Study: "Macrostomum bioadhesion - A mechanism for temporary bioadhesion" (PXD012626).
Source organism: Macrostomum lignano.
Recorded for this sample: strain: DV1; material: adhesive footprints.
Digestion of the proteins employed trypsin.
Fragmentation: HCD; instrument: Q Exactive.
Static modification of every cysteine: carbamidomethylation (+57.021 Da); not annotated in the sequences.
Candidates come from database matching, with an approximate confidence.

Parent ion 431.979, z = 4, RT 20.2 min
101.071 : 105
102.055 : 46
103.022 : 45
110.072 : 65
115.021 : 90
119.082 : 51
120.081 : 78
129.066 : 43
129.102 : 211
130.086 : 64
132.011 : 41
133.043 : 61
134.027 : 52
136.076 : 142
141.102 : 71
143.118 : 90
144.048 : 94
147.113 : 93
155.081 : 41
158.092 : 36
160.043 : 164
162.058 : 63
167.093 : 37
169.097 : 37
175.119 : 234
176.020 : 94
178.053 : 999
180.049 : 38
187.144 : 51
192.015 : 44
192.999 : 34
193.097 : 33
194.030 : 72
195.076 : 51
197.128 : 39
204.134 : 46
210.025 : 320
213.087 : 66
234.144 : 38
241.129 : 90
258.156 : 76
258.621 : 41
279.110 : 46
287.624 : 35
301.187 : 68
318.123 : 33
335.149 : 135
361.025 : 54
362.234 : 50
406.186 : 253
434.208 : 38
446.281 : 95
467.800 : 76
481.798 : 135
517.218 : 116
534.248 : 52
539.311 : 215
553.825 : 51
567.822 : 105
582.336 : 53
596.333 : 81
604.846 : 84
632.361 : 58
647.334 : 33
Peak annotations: [(101.071, "imm. Q"), (133.043, "imm. C(cam)"), (158.092, "y1-NH3"), (175.119, "y1"), (241.129, "b2-NH3"), (258.156, "b2"), (287.624, "y5-NH3(2+)"), (318.123, "y2-NH3"), (335.149, "y2"), (362.234, "b6(2+)"), (406.186, "y3"), (446.281, "b8(2+)"), (481.798, "b9(2+)"), (517.218, "y4-NH3"), (534.248, "y4"), (539.311, "b10(2+)"), (567.822, "b11(2+)"), (596.333, "b12(2+)")]
Candidates, best first: {"TRPVLRPAAN[Deamidated]GGQACR": "99%"}
Modified residues: deamidation on N10
Chemical formula: C70H121N27O22S
Calculated mass: 1723.8900 Da
Intensity explained: 31%
Cleavages seen: 10 of 15
Observed mass: 1723.887 Da
Order not shown by the fragments: T1-R2, P3-R6, P7-A8